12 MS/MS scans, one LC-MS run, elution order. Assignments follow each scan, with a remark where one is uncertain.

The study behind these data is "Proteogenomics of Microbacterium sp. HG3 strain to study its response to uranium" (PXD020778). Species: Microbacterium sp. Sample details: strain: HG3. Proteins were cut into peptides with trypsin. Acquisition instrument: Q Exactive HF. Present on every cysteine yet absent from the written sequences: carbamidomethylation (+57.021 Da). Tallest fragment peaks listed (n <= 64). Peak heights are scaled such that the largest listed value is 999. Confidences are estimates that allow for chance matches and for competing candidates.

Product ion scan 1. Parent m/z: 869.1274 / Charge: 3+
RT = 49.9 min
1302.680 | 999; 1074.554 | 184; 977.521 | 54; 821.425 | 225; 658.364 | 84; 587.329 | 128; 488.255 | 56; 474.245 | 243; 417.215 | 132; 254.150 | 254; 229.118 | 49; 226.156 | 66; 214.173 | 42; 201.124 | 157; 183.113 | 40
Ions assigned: no assignments
Top hit: no peptide assigned

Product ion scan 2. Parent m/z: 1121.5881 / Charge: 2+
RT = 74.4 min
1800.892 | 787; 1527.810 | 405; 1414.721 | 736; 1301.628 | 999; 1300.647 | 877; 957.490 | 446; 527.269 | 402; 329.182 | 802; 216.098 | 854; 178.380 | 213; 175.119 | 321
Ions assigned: 1301.628 [y(13)] | 216.098 [b(2)] | 329.182 [b(3)] | 1800.892 [y(18)] | 1414.721 [y(14)] | 957.490 [y(9)] | 1527.810 [y(15)] | 527.269 [y(5)] | 175.119 [y(1)]
Top hit: TNLLGSEILGTAN[+0.9840]PYAVGGTHR
Estimated probability: 90%
Intensity explained: 84%; Cleavages seen: 9 of 21; Residues the ladder does not order: T1-N2, G5-E7, G10-N13, P14-V17, G18-H21

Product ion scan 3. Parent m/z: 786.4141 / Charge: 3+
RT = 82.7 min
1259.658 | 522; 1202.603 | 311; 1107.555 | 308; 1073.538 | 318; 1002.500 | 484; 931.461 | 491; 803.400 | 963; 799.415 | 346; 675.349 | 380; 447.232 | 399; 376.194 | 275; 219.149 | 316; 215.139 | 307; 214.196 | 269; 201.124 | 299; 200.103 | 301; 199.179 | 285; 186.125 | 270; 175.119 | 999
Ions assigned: 175.119 [y(1)] | 803.400 [y(8)] | 931.461 [y(9)] | 1002.500 [y(10)] | 447.232 [y(5)] | 675.349 [y(7)] | 799.415 [b(8)] | 1073.538 [y(11)] | 215.139 [internal LT] | 200.103 [internal QA] | 201.124 [internal IS] | 199.179 [a(2)] | 376.194 [y(4)]
Top hit: LLTGEGIDISGVQAAQQDLAGSGR as its M+1 isotope
Estimated probability: 90%
Intensity explained: 75%; Cleavages seen: 9 of 23; Residues the ladder does not order: L1-D8, I9-Q13, D18-L19, G21-G23

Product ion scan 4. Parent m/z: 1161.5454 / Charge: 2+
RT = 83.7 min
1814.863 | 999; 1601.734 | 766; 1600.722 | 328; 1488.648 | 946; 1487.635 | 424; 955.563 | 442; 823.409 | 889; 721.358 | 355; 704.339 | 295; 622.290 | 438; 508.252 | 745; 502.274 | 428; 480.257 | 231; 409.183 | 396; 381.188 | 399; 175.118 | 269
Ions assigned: 1488.648 [y(13) isotope] | 823.409 [y(7)] | 1601.734 [y(14) isotope] | 508.252 [b(5)] | 622.290 [b(6)] | 1487.635 [y(13)] | 381.188 [a(4)] | 409.183 [b(4)] | 721.358 [b(7)] | 1600.722 [y(14)] | 704.339 [b(7)-NH3] | 175.118 [y(1)] | 480.257 [a(5)]
Top hit: GVDHVNVIYEAGEDGPEAFFR as its M+1 isotope
Estimated probability: 90%
Intensity explained: 78%; Cleavages seen: 7 of 20; Residues the ladder does not order: G1-H4, Y9-D14, G15-F20

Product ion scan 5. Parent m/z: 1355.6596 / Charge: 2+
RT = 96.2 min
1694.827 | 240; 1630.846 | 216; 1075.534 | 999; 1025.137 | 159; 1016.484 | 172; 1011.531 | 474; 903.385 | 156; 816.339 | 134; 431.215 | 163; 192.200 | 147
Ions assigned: 1075.534 [y(9)] | 1011.531 [y(9)-CH4SO] | 1016.484 [b(9)] | 431.215 [b(4)] | 903.385 [b(8)]
Top hit: STLEVEDEIYQVEVPM[+15.9949]EDVVEIK as its M+1 isotope
Estimated probability: 55%
Other contenders: STLEVEDEIYQ[+0.9840]VEVPM[+15.9949]EDVVEIK 5%

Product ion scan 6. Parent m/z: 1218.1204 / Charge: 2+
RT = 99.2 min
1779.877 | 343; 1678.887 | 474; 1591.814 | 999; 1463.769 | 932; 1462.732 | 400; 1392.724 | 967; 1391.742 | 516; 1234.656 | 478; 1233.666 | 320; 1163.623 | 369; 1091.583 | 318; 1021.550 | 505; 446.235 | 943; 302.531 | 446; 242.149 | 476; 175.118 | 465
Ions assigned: 446.235 [y(4)] | 242.149 [b(3)] | 175.118 [y(1)] | 1233.666 [y(13)] | 1091.583 [y(11)]
Top hit: AVAVEDATSGAASAAAAGFATVVGVDR as its M+1 isotope
Estimated probability: 60%

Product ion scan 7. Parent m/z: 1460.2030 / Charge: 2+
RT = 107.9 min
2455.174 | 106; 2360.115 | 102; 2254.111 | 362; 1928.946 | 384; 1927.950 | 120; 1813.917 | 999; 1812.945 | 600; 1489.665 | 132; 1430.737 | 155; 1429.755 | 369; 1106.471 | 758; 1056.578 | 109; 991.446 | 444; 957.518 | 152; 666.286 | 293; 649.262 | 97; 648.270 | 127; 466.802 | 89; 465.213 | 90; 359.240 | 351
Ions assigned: 1106.471 [b(10)] | 1812.945 [y(18)] | 991.446 [b(9)] | 1928.946 [y(19) isotope] | 1429.755 [y(14)] | 359.240 [y(3)] | 666.286 [b(6)] | 957.518 [y(10)] | 1489.665 [b(14)] | 648.270 [b(6)-H2O] | 1927.950 [y(19)] | 1056.578 [y(11)] | 649.262 [b(6)-NH3] | 465.213 [b(4)]
Top hit: PETHSNPLDDPTANPFEVAAQAAADIAR as its M+1 isotope
Estimated probability: 90%
Intensity explained: 69%; Cleavages seen: 8 of 27; Residues the ladder does not order: P1-H4, S5-N6, P7-D9, P11-N14, P15-E17, A19-D25, I26-R28

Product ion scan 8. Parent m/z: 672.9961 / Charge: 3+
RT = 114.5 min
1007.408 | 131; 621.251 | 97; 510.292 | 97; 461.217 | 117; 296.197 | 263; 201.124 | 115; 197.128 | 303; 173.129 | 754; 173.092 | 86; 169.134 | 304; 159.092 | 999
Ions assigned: 159.092 [imm(W)] | 173.129 [a(2)] | 169.134 [internal VP-CO] | 197.128 [internal VP] | 296.197 [internal VPV] | 1007.408 [y(8)] | 461.217 [y(4)] | 201.124 [b(2)] | 621.251 [y(5)] | 510.292 [internal PVVVD]
Top hit: TVPVVVDLWAEWCGPCK as its M+1 isotope
Estimated probability: 90%
Intensity explained: 97%; Cleavages seen: 4 of 16; Residues the ladder does not order: T1-V2, P3-W9, A10-W12, G14-K17

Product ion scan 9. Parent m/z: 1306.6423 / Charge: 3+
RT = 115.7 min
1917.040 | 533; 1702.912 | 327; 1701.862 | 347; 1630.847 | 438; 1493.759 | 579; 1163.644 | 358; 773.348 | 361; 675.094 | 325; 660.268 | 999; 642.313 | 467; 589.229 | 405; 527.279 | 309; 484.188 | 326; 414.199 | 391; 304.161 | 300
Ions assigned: 660.268 [b(7)] | 1493.759 [y(13)] | 589.229 [b(6)] | 414.199 [internal PSASA] | 773.348 [b(8)] | 1163.644 [y(10)] | 1701.862 [y(15)] | 484.188 [b(5)-H2O] | 527.279 [internal PSASAI] | 304.161 [y(2)]
Top hit: MDPSASAIDSVNTIVNDNGVLTAHNTDYSAIAQLIER as its M+2 isotope
Estimated probability: 30%
Other contenders: MDPSASAIDSVNTIVNDN[+0.9840]GVLTAHNTDYSAIAQLIER as its M+1 isotope 15%; MDPSASAIDSVNTIVNDDGVLTAHNTDYSAIAQLIER as its M+1 isotope 5%

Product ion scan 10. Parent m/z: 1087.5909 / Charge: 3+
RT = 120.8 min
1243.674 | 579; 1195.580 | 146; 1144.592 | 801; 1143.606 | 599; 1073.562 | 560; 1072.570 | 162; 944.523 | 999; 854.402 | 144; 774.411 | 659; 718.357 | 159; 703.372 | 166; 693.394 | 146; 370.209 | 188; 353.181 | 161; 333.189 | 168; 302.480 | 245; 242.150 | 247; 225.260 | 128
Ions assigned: 944.523 [y(9)] | 1144.592 [y(11)] | 774.411 [y(7)] | 1243.674 [y(12)] | 1073.562 [y(10)] | 242.150 [b(2)] | 370.209 [b(3)] | 333.189 [y(3)] | 703.372 [y(6)] | 353.181 [b(3)-NH3] | 693.394 [b(6)-NH3]
Top hit: QIQLNILEVKNPEADAQLVAQ[+0.9840]GIAEQLSAR
Estimated probability: 85%
Intensity explained: 75%; Cleavages seen: 9 of 29; Residues the ladder does not order: Q1-I2, L4-L18, G22-I23, E25-L27, S28-R30

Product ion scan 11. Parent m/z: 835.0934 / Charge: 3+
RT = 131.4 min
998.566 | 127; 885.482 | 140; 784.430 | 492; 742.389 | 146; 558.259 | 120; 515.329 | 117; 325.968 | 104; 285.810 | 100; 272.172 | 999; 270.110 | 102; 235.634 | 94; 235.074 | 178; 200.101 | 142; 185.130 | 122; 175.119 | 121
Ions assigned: 784.430 [y(8)] | 235.074 [b(2)] | 885.482 [y(9)] | 998.566 [y(10)] | 175.119 [y(1)] | 515.329 [y(5)] | 270.110 [internal PGD]
Top hit: M[+15.9949]SEPEEIFAAAQALLTPGDLAGVR as its M+1 isotope
Estimated probability: 90%
Intensity explained: 41%; Cleavages seen: 6 of 23; Residues the ladder does not order: M1-S2, E3-L14, P17-D19, L20-V23

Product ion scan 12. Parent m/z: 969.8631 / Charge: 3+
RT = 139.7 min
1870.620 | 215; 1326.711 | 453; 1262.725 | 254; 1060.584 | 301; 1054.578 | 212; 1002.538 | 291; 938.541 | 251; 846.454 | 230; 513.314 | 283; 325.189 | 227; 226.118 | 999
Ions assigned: 1326.711 [y(13)] | 1002.538 [y(10)] | 513.314 [y(5)] | 1262.725 [y(13)-CH4SO] | 938.541 [y(10)-CH4SO] | 846.454 [y(8)] | 325.189 [internal VPQ]
Top hit: GVPLWGTMIALAVDGVPQVGVVSM[+15.9949]PALGR as its M+1 isotope
Estimated probability: 60%